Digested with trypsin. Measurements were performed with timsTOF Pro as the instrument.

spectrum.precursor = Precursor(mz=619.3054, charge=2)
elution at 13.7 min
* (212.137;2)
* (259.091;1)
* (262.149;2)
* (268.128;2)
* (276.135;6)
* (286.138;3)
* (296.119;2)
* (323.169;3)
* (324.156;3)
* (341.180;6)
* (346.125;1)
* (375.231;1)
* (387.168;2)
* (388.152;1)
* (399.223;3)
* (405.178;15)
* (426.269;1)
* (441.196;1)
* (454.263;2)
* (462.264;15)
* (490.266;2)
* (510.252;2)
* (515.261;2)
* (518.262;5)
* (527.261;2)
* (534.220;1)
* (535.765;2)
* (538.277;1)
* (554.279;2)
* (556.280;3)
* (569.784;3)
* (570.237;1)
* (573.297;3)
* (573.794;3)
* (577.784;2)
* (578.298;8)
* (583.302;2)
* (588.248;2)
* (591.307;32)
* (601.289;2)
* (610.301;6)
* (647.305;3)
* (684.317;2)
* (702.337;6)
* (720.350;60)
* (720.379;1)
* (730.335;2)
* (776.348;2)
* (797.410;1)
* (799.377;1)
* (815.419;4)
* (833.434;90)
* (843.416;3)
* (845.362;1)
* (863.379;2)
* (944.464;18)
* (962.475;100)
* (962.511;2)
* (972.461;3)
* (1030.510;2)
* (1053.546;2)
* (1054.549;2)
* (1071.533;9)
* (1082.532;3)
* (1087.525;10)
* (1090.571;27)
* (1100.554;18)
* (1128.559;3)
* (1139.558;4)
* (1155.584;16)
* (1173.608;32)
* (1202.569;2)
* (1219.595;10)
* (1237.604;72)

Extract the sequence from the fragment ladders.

Precursor: m/z 619.3054; charge: 2+; neutral mass: 1236.596 Da.

y series, read from the C-terminus, starting from water plus a proton (19.018):
y2 262.149: +243.131 = a gap that could be D + K, or R + S
y3 375.231: +113.082 = L/I
y4 462.264: +87.033 = S
y5 591.307: +129.043 = E
y6 720.350: +129.043 = E
y7 833.434: +113.084 = L/I
y8 962.475: +129.041 = E
y9 1090.571: +128.096 = K
Spacing between the final y ion and MH+: 147.03 = M(+15.99)

b series | from N-terminus | start H+ (1.007):
b2 276.135: +275.128 = a gap that could be F + Q, or K + M(+15.99)
b3 405.178: +129.043 = E
b4 518.262: +113.084 = L/I
b5 647.305: +129.043 = E
b6 776.348: +129.043 = E
b7 863.379: +87.031 = S
MH+ - H2O - last b ion: 356.21 = a gap that this step does not resolve

That gives M[Oxidation]KELEESL(243.131 Da); these steps do not settle the rest. Mass does not tell L from I, so L stands for either.

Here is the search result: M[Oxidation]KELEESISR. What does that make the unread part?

SR accounts for the 243.131 gap (calc. 243.133).
Calculated mass 1236.602 Da; observed 1236.596 Da.

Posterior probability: 0.99
Peak annotations: {"b2-CH4SO+": 212.137, "internal EE": 259.091, "y2+": 262.149, "b2+": 276.135, "b5++": 324.156, "b3-CH4SO+": 341.180, "internal EES": 346.125, "y3+": 375.231, "b3-H2O+": 387.168, "b3-NH3+": 388.152, "b3+": 405.178, "b4-CH4SO+": 454.263, "y4+": 462.264, "a4+": 490.266, "b4+": 518.262, "y5-H2O+": 573.297, "b5-CH4SO+": 583.302, "y5+": 591.307, "parent-H2O++": 610.301, "b5+": 647.305, "y6-H2O+": 702.337, "y6+": 720.350, "b6+": 776.348, "b7-CH4SO+": 799.377, "y7-H2O+": 815.419, "y7+": 833.434, "b7-H2O+": 845.362, "b7+": 863.379, "y8-H2O+": 944.464, "y8+": 962.475, "y9+": 1090.571, "parent+": 1237.604}